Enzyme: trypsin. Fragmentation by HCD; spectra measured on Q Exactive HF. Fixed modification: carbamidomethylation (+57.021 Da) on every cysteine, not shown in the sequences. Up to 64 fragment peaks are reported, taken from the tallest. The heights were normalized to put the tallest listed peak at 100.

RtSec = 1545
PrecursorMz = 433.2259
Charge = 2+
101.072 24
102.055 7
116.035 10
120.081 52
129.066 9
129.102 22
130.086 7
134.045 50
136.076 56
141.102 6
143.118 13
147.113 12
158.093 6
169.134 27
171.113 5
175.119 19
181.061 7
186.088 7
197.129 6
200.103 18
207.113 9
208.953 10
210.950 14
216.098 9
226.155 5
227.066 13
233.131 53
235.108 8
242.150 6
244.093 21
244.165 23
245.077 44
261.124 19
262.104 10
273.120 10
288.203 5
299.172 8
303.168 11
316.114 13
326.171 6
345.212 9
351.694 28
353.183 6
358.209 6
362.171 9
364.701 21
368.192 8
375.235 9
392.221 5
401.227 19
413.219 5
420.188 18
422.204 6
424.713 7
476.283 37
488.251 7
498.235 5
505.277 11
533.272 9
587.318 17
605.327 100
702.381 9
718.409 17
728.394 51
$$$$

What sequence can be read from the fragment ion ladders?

The precursor at m/z 433.2259 with charge 2+ has a neutral mass of 864.437 Da.

Take water plus a proton (19.018) as the start and read the y series from the C-terminus:
y1 175.119: +156.101 = R
y2 288.203: +113.084 = L/I
y3 375.235: +87.032 = S
y4 476.283: +101.048 = T
y5 605.327: +129.044 = E
y6 718.409: +113.082 = L/I
Subtract the last y ion from the whole peptide (MH+): 147.04 = M(+15.99)

matched_peptide = M[+15.9949]LETSLR; calculated_mass = 864.438 Da. The ladders do not distinguish L from I.

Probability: 0.98
Peak identities:
- imm. E, 102.055
- y1-NH3+, 158.093
- y1+, 175.119
- b2-CH4SO+, 197.129
- a2+, 233.131
- b2+, 261.124
- y2+, 288.203
- y5++, 303.168
- b3-CH4SO+, 326.171
- y3-NH3+, 358.209
- a3+, 362.171
- y3+, 375.235
- precursor-CH4SO++, 401.227
- precursor-NH3++, 424.713
- y4+, 476.283
- y5-H2O+, 587.318
- y5+, 605.327
- y6+, 718.409